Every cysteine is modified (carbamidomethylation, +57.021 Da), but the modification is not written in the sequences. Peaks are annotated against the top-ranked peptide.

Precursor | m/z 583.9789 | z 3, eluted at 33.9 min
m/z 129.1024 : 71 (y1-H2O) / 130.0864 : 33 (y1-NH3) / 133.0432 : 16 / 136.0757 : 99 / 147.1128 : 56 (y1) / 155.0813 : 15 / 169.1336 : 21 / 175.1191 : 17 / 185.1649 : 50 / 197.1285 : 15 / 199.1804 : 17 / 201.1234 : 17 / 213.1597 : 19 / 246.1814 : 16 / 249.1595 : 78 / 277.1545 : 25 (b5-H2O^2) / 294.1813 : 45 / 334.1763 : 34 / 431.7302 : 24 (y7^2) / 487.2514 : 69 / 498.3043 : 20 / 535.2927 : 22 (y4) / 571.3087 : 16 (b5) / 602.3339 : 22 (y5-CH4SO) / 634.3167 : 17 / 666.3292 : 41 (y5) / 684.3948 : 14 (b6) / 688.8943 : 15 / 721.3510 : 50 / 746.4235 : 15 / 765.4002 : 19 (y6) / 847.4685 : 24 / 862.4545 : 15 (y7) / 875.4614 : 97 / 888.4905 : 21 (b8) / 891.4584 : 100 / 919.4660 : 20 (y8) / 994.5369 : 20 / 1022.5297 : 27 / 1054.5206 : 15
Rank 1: IAKEEIFGPVMQIM[Oxidation]K
ID confidence: 0.95
Calculated mass: 1748.9205 Da | Precursor mass error: -3.2 ppm | Residues the ladder does not order: I1-E5, Q12-M14
Apparently also in the isolation window: IRLDFTEFK (2+), giving 294.1813 [y2], 498.3043 [b4], 746.4235 [b6], 875.4614 [b7], 1022.5297 [b8]

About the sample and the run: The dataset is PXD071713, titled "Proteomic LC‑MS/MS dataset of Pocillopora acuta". Organism of origin: Pocillopora acuta. Sample details: material: whole larvae (pool of 10); time: stage 4 settler. enzyme=trypsin. Mass spectrometer: Q Exactive HF. Fragmentation method: HCD.